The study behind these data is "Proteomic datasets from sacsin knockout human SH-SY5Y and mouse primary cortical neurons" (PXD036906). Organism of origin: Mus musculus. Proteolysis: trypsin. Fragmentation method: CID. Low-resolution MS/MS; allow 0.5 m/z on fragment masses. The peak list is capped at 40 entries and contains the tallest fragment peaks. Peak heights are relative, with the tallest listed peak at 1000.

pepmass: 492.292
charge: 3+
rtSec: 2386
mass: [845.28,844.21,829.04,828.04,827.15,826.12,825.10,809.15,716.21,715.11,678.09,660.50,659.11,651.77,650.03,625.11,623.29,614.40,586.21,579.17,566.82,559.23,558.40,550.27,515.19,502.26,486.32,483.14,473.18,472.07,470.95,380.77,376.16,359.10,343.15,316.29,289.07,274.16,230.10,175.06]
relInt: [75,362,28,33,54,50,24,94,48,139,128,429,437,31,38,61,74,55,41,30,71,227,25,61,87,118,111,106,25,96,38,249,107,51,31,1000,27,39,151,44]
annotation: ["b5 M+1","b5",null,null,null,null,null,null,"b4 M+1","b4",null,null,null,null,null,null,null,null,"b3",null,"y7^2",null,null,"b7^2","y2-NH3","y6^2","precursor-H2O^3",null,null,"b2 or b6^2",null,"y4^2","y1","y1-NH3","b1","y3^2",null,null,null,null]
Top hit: [+229.1629]-IENEEVRK[+229.1629]
Confidence in the match: very high
Molecular formula: C58[13C]8H113N15[15N]2O20 | Bond coverage: 6 of 7 | From protein: SLIT-ROBO Rho GTPase-activating protein 3 (Srgap3, Q812A2) | Location: 371-378